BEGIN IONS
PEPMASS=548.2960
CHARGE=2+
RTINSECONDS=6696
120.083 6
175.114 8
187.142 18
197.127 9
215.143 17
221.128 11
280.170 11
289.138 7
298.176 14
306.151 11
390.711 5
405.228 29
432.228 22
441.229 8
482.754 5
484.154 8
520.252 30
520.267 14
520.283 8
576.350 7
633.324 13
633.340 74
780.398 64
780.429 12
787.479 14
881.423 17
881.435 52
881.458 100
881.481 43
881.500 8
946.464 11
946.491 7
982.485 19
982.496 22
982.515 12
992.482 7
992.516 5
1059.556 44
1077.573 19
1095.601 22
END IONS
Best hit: LTTFLDVMR
Match confidence: 99%
Chemical formula: C49H82N12O14S | Theoretical neutral mass: 1094.5794 Da | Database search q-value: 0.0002 | Order not fixed by the main ion series: V7-R9
Annotation: imm(F) at 120.083, a2 at 187.142, b2-H2O at 197.127, b2 at 215.143, y2-NH3 at 289.138, b3-H2O at 298.176, y6²⁺ at 390.711, y3 at 405.228, y7-H2O²⁺ at 432.228, y7²⁺ at 441.229, y8-H2O²⁺ at 482.754, y4 at 520.252, b5 at 576.350, y5 at 633.340, y6 at 780.398, y7 at 881.458, y8 at 982.496

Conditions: The sample was obtained from Fasciola hepatica. The study characterises the protein cargo of extracellular vesicles released in vitro by adult Fasciola hepatica and isolated by a gravity flow dialysis method, comparing it with vesicles from differential centrifugation, and tests their immunomodulatory effects on murine dendritic cells. The deposited data are a shotgun proteomics identification of the gravity-flow vesicles. Digestion of the proteins employed trypsin.